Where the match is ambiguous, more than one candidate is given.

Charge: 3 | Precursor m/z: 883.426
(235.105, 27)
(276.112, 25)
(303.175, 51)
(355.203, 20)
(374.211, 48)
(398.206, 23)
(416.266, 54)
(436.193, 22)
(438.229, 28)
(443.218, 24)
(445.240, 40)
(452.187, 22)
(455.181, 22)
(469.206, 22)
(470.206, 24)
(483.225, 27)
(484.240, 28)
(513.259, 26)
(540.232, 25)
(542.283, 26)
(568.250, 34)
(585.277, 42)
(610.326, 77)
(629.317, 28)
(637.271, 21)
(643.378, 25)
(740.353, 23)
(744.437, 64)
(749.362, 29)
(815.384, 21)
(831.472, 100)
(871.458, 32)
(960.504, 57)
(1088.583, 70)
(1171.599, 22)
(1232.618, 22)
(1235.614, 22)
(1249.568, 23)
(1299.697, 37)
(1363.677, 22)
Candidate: NANDGISIAQTAEGAM[+15.9949]QESTNILQR
Confidence in the match: 0.90
Calculated mass: 2647.2508 Da
Bonds covered: 10 of 24
Precursor neutral mass: 2647.256 Da
Order taken from the database: N1-I6, S7-E13, G14-A15, N21-I22, Q24-R25
Peak annotations: 303.175 (y2), 416.266 (y3), 643.378 (y5), 744.437 (y6), 831.472 (y7), 960.504 (y8), 1088.583 (y9), 1235.614 (y10), 1363.677 (y12), 585.277 (b6), 568.250 (b6-NH3)

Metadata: The sample: organism: marine sediment microbial community; material: marine sediment proteome. Digestion was done with trypsin. The measurements were made on TripleTOF 5600.